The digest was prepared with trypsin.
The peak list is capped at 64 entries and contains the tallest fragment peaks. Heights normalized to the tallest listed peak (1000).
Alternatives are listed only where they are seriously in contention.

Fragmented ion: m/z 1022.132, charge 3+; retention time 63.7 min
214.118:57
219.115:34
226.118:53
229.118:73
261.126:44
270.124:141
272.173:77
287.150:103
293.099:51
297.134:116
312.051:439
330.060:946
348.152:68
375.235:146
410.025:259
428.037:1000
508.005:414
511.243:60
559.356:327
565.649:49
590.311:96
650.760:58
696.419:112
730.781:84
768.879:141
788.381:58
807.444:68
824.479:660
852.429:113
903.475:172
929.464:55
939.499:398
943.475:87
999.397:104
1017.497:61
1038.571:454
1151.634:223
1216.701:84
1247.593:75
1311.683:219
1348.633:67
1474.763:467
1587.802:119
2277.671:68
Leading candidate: QWVNMQDDYHC(cam)IYC(cam)IVDQHAITVR (90%)
Modified residues: carbamidomethylation on C11 and carbamidomethylation on C14
Molecular formula: C133H198N38O40S3
Theoretical neutral mass: 3063.3790 Da
Matched intensity: 44%
Bond coverage: 10 of 23
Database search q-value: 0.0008
Observed mass: 3063.374 Da
Assigned peaks: 214.12 (internal-VN); 287.15 (a2); 297.13 (b2-H2O); 375.24 (y3); 559.36 (y5); 650.76 (b10-NH3++); 696.42 (y6); 730.78 (b11-NH3++); 807.44 (y7-NH3); 824.48 (y7); 939.50 (y8); 999.40 (b8-H2O); 1038.57 (y9); 1151.63 (y10); 1311.68 (y11); 1474.76 (y12); 1587.80 (y13)